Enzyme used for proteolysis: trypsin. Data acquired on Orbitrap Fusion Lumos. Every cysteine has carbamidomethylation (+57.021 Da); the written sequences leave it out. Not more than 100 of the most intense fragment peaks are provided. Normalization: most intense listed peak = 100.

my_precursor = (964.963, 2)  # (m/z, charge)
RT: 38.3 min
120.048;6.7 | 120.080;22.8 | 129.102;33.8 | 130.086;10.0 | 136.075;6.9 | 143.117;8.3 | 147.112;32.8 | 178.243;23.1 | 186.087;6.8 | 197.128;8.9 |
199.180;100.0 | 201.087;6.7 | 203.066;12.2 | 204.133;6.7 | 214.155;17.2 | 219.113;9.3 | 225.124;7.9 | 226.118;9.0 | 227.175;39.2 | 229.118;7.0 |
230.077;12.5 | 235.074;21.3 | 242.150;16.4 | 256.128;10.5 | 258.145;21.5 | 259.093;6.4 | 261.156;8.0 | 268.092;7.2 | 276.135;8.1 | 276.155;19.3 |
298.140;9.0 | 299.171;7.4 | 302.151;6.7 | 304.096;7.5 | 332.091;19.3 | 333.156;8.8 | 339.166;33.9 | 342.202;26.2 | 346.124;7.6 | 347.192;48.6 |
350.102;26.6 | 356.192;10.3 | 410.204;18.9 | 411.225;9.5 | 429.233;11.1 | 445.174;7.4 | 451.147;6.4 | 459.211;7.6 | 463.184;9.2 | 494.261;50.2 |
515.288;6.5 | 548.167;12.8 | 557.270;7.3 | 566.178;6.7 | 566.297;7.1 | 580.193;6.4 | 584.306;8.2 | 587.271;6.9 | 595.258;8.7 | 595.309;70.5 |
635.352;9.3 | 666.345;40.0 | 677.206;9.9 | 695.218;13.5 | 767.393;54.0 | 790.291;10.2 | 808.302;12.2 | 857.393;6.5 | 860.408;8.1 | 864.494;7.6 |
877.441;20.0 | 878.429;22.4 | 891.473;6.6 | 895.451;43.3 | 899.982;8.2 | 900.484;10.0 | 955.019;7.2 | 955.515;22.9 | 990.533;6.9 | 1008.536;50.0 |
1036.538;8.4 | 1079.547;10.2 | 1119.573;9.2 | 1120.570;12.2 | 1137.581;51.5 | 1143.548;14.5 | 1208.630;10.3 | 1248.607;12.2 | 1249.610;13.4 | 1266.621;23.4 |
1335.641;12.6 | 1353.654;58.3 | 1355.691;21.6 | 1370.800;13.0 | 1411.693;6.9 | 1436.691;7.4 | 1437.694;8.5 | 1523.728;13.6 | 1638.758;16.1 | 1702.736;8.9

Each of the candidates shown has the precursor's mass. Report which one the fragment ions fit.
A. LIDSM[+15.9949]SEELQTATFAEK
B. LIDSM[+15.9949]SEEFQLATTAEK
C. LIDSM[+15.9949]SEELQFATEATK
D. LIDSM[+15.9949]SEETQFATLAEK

Option A, LIDSM[+15.9949]SEELQTATFAEK. Matching b and y ions: 16 for A, 11 for B, 11 for C and 11 for D.

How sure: 0.99
Peaks accounted for: y1 (147.112), y2 (276.155), y3 (347.192), y4 (494.261), y5 (595.309), y6 (666.345), y7 (767.393), y8 (895.451), y9 (1008.536), y10 (1137.581), y11 (1266.621), y12 (1353.654), y15 (1702.736), b2 (227.175), b3 (342.202), b4 (429.233), y1-H2O (129.102), y1-NH3 (130.086), y2-H2O (258.145), y8-H2O (877.441), y8-NH3 (878.429), y9-H2O (990.533), y10-H2O (1119.573), y11-H2O (1248.607), y12-H2O (1335.641), y13-CH4SO (1436.691), y14-CH4SO (1523.728), y15-CH4SO (1638.758), b4-H2O (411.225), b8-CH4SO (857.393), a2 (199.180), AE internal (201.087), DS internal (203.066), FA internal (219.113), ID internal (229.118), SM[+15.9949] internal (235.074), EE internal (259.093), DSM[+15.9949]-H2O internal (332.091), SEE internal (346.124), DSM[+15.9949] internal (350.102), SM[+15.9949]SE internal (451.147), SEEL internal (459.211), IDSM[+15.9949] internal (463.184), imm. F (120.080), y10-H2O isotope (1120.570), y11-H2O isotope (1249.610), y13-CH4SO isotope (1437.694)
Likely also present: QINAFFATGDTKFQVNK, 2+, precursor 965.00. Ions: b2 (242.150), y2 (261.156), b3 (356.192), y5 (635.352), y7 (864.494), y9 (1036.538), y11 (1208.630), y12 (1355.691)